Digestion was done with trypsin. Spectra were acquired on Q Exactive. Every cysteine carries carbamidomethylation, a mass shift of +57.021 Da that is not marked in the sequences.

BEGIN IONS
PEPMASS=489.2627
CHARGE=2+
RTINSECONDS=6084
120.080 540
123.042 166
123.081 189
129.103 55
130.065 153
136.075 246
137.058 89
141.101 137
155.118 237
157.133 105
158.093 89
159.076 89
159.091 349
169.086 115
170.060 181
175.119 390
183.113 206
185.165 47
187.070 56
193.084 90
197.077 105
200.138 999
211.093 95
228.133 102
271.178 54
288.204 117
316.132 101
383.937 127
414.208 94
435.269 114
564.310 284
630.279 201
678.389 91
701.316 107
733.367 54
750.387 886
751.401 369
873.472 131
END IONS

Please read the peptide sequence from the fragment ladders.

Neutral mass 976.511 Da (precursor m/z 489.2627, 2+).

Here is the y series, read from the C-terminus and starting from water plus a proton (19.018):
y1 175.119: +156.101 = R
y2 288.204: +113.085 = L/I
y3 435.269: +147.065 = F
y4 564.310: +129.041 = E
y5 750.387: +186.077 = W
Between the last y ion and the whole peptide (MH+): 227.13 = a gap that fits A + R, or L/I + N, or Q + V (order open)

b series, read from the N-terminus, beginning at a proton (1.007):
b2 228.133: +227.126 = a gap that fits A + R, or L/I + N, or Q + V (order open)
b3 414.208: +186.075 = W

These steps get as far as [227.126]WEFLR, leaving the gaps open. L = Leu or Ile.

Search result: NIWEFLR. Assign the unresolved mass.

227.126: NI, 227.127 by calculation
Calculated mass 976.513 Da; observed 976.511 Da.

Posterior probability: 0.99
Peaks accounted for: 200.138 a2, 750.387 y5, 120.080 F immonium, 175.119 y1, 159.091 W immonium, 564.310 y4, 288.204 y2, 435.269 y3, 228.133 b2, 414.208 b3, 158.093 y1-NH3, 271.178 y2-NH3, 733.367 y5-NH3